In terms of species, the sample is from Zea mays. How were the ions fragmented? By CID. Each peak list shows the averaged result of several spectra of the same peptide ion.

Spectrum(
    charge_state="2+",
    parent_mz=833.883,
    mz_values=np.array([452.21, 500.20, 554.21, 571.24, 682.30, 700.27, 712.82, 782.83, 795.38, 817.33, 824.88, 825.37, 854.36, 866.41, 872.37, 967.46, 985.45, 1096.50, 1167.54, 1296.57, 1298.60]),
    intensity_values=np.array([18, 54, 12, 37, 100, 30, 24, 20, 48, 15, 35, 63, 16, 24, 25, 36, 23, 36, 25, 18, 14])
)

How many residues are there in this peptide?
15 amino acid residues.

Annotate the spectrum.
mz,ion
682.30,y6
825.37,precursor-NH3^2+
500.20,b4
795.38,y7
571.24,b5
1096.50,y10
967.46,y9
700.27,b6
1167.54,y11
872.37,b8
866.41,y8
712.82,y13^2+
985.45,b9
452.21,y4
1296.57,y12
854.36,b8-H2O
554.21,b5-NH3

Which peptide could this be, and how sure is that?
NQQEAETAITEM[Oxidation]TGK (99%)

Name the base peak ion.
That peak, m/z 682.30, is y6: the last 6 residues (TEMTGK), charge 1+.

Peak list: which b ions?
b4, b5, b6, b8 and b9.

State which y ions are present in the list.
y4, y6, y7, y8, y9, y10, y11, y12 and y13.